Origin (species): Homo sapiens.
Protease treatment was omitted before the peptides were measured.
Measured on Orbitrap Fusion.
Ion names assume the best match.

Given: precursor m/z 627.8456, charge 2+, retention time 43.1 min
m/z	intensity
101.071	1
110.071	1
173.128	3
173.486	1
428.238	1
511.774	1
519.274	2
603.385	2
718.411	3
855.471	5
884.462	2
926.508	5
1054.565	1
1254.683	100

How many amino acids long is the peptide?
It has 11 residues.

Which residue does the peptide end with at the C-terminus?
Threonine, i.e. T.

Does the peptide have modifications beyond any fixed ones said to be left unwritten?
No, there is none to report.

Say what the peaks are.
603.385 y5, 718.411 y6, 855.471 y7, 428.238 y7^2+, 926.508 y8, 1054.565 y9, 511.774 b9^2+, 519.274 b5-H2O, 173.128 a2, 1254.683 prec, 101.071 imm. Q, 110.071 imm. H

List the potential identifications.
SLQAHDTLRLT (high, 99%)

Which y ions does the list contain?
y5, y6, y7, y8 and y9.

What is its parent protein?
Neuroligin-4, X-linked (NLGN4X, Q8N0W4), residues 745 to 755; the same sequence is also encoded elsewhere (other genes: 1).